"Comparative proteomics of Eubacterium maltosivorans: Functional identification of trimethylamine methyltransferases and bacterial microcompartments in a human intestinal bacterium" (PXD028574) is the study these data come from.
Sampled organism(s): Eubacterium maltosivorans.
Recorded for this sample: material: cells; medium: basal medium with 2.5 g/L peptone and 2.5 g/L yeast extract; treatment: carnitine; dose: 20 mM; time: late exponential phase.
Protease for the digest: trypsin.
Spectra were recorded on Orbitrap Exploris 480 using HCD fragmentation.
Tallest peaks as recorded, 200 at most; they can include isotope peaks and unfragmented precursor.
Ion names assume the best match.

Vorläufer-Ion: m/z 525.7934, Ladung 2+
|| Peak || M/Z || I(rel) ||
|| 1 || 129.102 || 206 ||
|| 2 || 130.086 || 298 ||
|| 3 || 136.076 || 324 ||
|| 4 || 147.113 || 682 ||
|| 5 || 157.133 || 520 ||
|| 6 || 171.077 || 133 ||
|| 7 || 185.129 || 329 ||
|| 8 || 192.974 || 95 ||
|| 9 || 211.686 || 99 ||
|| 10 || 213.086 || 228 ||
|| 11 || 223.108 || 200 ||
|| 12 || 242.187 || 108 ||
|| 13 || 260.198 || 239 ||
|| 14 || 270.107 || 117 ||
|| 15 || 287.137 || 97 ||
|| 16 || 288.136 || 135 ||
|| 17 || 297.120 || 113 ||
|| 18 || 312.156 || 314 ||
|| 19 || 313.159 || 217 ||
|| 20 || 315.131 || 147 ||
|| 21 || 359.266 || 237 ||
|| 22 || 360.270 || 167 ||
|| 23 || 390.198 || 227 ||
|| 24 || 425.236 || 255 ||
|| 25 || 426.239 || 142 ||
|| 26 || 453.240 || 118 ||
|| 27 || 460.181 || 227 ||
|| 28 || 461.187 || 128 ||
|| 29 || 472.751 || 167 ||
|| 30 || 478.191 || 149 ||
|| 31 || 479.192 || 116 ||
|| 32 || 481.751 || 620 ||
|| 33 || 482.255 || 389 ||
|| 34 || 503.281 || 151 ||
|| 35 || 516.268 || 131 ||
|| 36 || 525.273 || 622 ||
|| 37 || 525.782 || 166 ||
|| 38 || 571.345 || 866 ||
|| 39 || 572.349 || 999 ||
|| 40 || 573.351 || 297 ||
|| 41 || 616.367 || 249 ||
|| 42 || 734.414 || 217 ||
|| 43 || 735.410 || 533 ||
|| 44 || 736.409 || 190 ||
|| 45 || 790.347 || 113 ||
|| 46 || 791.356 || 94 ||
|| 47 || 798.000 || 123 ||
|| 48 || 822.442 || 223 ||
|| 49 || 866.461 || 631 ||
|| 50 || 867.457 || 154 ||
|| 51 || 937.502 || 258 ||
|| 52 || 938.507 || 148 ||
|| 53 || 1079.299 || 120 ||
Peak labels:
129.102 → y1-H2O
130.086 → y1-NH3
136.076 → immonium Y
147.113 → y1
157.133 → a2
185.129 → b2
390.198 → y3
503.281 → y4
616.367 → y5
866.461 → y7
867.457 → y7 M+1
937.502 → y8
938.507 → y8 M+1
Peptide call: IASYLINEK (confidence 0.99)
Precursor mass error: -3.3 ppm | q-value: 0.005 | Protein match: Putative selenate reductase subunit YgfK (ygfK, A0A2A5TG48)